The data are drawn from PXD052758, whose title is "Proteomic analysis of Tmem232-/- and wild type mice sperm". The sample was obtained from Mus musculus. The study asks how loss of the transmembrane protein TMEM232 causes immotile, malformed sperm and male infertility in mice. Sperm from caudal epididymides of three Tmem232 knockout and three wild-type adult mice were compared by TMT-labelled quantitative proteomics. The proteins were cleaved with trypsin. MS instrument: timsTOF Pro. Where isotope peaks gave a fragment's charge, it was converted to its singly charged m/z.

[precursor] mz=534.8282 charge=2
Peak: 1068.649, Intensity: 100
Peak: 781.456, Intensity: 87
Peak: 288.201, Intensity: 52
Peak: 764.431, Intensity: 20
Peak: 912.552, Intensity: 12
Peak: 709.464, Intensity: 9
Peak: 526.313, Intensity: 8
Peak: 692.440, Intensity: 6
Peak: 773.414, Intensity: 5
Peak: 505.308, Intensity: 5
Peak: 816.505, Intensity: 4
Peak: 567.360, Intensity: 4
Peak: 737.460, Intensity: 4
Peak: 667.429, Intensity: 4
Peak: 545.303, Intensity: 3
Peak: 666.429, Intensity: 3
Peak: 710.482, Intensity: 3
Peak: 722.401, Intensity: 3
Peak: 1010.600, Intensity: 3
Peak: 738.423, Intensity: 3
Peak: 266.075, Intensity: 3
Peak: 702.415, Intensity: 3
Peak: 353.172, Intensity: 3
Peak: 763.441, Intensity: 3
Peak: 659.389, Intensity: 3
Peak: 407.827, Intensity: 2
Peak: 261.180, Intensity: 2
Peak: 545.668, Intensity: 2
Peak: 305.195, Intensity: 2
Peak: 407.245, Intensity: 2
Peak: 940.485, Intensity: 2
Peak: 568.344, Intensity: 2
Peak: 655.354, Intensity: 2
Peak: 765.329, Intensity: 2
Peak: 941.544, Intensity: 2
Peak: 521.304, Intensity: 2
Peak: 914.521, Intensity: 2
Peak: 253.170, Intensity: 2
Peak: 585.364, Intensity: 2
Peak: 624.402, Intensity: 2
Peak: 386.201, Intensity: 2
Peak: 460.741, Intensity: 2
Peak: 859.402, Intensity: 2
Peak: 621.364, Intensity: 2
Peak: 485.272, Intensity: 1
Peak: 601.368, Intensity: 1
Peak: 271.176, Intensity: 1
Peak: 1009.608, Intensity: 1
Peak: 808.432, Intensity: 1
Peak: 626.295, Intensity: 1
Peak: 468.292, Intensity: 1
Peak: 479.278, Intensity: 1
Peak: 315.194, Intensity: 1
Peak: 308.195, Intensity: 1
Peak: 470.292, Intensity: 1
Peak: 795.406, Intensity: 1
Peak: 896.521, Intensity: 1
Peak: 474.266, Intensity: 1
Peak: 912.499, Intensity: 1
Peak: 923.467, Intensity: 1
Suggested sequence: RPLTVVDIR
Assignment confidence: 0.99
Molecular formula: C47H85N15O13 | Monoisotopic mass: 1067.6451 Da | Mass error: -3.1 ppm | Matched intensity: 73% | Bond coverage: 6 of 8 | Protein's organism: Mus musculus | Measured neutral mass: 1067.642 Da
Fragment matches: y2-NH3 at 271.176 | y2 at 288.201 | y3-NH3 at 386.201 | b4 at 468.292 | y4-NH3 at 485.272 | p-NH3²⁺ at 526.313 | b5 at 567.360 | y5 at 601.368 | b6 at 666.429 | y6 at 702.415 | b7-H2O at 763.441 | b7-NH3 at 764.431 | b7 at 781.456 | y8 at 912.552 | p at 1068.649